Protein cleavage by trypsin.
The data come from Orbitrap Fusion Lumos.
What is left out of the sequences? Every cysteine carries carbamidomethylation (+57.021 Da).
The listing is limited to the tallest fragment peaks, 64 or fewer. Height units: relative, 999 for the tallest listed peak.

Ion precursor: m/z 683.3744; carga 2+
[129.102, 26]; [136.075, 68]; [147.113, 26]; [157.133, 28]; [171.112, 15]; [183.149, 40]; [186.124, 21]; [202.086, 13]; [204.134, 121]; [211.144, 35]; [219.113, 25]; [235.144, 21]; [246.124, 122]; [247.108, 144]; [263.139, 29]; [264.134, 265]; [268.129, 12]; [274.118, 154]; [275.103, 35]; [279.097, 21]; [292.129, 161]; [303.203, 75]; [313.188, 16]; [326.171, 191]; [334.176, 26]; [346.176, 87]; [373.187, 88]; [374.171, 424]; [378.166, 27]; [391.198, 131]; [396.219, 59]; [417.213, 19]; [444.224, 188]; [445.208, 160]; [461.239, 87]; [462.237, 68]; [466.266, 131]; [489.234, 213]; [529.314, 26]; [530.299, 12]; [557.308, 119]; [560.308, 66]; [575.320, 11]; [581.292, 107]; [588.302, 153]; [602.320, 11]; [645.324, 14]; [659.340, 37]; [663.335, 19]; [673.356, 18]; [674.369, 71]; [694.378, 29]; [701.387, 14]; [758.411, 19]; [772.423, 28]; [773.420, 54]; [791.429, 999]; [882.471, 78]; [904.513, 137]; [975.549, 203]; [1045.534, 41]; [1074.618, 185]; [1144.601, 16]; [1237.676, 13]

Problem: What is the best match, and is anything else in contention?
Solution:
#1 QYVAIPIDYVGK, probability 0.99

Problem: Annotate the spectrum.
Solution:
y1-H2O+ 129.102
Y immonium 136.075
y1+ 147.113
int(VA) 171.112
int(IP-CO) 183.149
y2-H2O+ 186.124
y2+ 204.134
int(IP) 211.144
int(YV-CO) 235.144
int(YV) 263.139
a2+ 264.134
b2-H2O+ 274.118
b2-NH3+ 275.103
int(DY) 279.097
b2+ 292.129
y3+ 303.203
int(PID) 326.171
int(YVA) 334.176
b3-H2O+ 373.187
b3-NH3+ 374.171
int(DYV) 378.166
b3+ 391.198
y7++ 396.219
b4-H2O+ 444.224
b4-NH3+ 445.208
b4+ 462.237
y4+ 466.266
int(PIDY) 489.234
b5-H2O+ 557.308
b5+ 575.320
y5+ 581.292
int(PIDYV) 588.302
int(PIDYVG) 645.324
prec-H2O++ 674.369
y6+ 694.378
y7-H2O+ 773.420
y7+ 791.429
b8-H2O+ 882.471
y8+ 904.513
y9+ 975.549
b9-H2O+ 1045.534
y10+ 1074.618
b10-H2O+ 1144.601
y11+ 1237.676

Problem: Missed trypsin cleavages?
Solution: No missed sites.

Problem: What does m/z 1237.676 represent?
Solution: Assignment for m/z 1237.676: y11+, i.e. the last 11 residues (YVAIPIDYVGK), charge 1+.

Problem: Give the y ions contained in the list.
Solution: y1, y2, y3, y4, y5, y6, y7, y8, y9, y10 and y11.